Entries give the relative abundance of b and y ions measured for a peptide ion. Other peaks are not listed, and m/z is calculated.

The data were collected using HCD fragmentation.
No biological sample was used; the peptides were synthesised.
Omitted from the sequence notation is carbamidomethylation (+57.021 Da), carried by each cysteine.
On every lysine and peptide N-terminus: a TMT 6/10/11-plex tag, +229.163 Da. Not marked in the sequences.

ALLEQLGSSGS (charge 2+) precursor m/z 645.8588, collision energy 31
163.071,"5" <y2+>
250.103,"8" <y3+>
301.207,"3" <b1+>
337.135,"3" <y4+>
394.157,"4" <y5+>
414.291,"10" <b2+>
507.241,"4" <y6+>
527.375,"27" <b3+>
656.418,"36" <b4+>
784.477,"100" <b5+>
897.561,"33" <b6+>
954.582,"28" <b7+>
1041.614,"17" <b8+>
1128.646,"2" <b9+>

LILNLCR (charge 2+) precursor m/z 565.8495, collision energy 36
175.119,"100" <y1+>
335.150,"10" <y2+>
343.254,"93" <b1+>
448.234,"7" <y3+>
456.338,"66" <b2+>
562.277,"12" <y4+>
569.422,"39" <b3+>
675.361,"18" <y5+>
683.465,"67" <b4+>
788.445,"28" <y6+>
796.549,"29" <b5+>

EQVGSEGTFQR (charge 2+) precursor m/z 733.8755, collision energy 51
175.119,"81" <y1+>
303.178,"10" <y2+>
359.213,"100" <b1+>
450.246,"6" <y3+>
487.271,"99" <b2+>
551.294,"2" <y4+>
586.340,"25" <b3+>
608.315,"15" <y5+>
643.361,"28" <b4+>
730.393,"18" <b5+>
737.358,"2" <y6+>
824.390,"1" <y7+>
859.436,"10" <b6+>
881.411,"3" <y8+>
916.457,"8" <b7+>
980.480,"1" <y9+>

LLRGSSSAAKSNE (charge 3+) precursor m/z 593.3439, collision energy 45
148.060,"34" <y1+>
262.103,"15" <y2+>
306.723,"38" <b3++>
335.234,"15" <b4++>
343.254,"100" <b1+>
349.135,"4" <y3+>
378.750,"10" <b5++>
422.266,"6" <b6++>
456.338,"67" <b2+>
465.782,"28" <b7++>
501.301,"37" <b8++>
536.819,"29" <b9++>
612.439,"7" <b3+>
706.393,"39" <y4+>
718.389,"12" <y12++>
777.430,"40" <y5+>
848.468,"22" <y6+>
930.557,"9" <b7+>
935.500,"16" <y7+>
1001.594,"19" <b8+>
1022.532,"9" <y8+>
1072.631,"45" <b9+>
1166.585,"12" <y10+>

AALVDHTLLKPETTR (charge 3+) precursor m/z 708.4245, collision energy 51
175.119,"41" <y1+>
276.167,"8" <y2+>
301.207,"75" <b1+>
372.244,"100" <b2+>
377.214,"16" <y3+>
418.745,"9" <b6++>
469.269,"4" <b7++>
485.328,"65" <b3+>
506.257,"1" <y4+>
584.397,"18" <b4+>
603.310,"18" <y5+>
699.424,"58" <b5+>
836.483,"3" <b6+>
960.568,"2" <y6+>
1073.652,"1" <y7+>
1186.736,"1" <y8+>
1287.783,"1" <y9+>

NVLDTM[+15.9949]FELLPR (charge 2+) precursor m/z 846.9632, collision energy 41
175.119,"23" <y1+>
272.172,"47" <y2+>
344.213,"100" <b1+>
385.256,"13" <y3+>
443.282,"63" <b2+>
498.340,"45" <y4+>
556.366,"35" <b3+>
627.382,"7" <y5+>
671.393,"70" <b4+>
772.440,"41" <b5+>
774.451,"13" <y6+>
919.476,"10" <b6+>
1022.534,"1" <y8+>
1066.544,"2" <b7+>
1195.587,"3" <b8+>

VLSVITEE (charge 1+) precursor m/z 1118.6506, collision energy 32
329.239,"53" <b1+>
378.151,"3" <y3+>
442.323,"47" <b2+>
491.235,"2" <y4+>
529.355,"86" <b3+>
628.423,"100" <b4+>
741.507,"74" <b5+>
842.555,"28" <b6+>
971.597,"17" <b7+>

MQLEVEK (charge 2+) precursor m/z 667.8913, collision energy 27
361.211,"100" <b1+>
376.276,"97" <y1+>
489.269,"81" <b2+>
505.318,"52" <y2+>
602.353,"49" <b3+>
604.387,"74" <y3+>
731.396,"82" <b4+>
733.429,"69" <y4+>
830.464,"33" <b5+>
846.513,"41" <y5+>
959.507,"41" <b6+>
974.572,"50" <y6+>

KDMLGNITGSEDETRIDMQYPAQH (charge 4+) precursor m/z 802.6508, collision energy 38
156.077,"100" <y1+>
284.135,"4" <y2+>
294.218,"2" <b1++>
351.731,"33" <b2++>
355.172,"4" <y3+>
417.251,"11" <b3++>
452.225,"13" <y4+>
473.793,"9" <b4++>
502.304,"12" <b5++>
559.326,"52" <b6++>
587.428,"5" <b1+>
615.289,"3" <y5+>
615.868,"21" <b7++>
666.391,"8" <b8++>
694.902,"5" <b9++>
702.455,"6" <b2+>
702.702,"2" <b15+++>
738.418,"3" <b10++>
778.739,"17" <b17+++>
802.940,"36" <b11++>
822.419,"7" <b18+++>
833.496,"3" <b3+>
860.453,"6" <b12++>
865.105,"18" <b19+++>
874.392,"2" <y23+++>
919.459,"4" <b20+++>
924.974,"3" <b13++>
946.580,"3" <b4+>
989.434,"2" <y17++>
1117.644,"6" <b6+>
1167.604,"5" <b17++>
1233.125,"3" <b18++>
1297.154,"7" <b19++>
1378.685,"2" <b20++>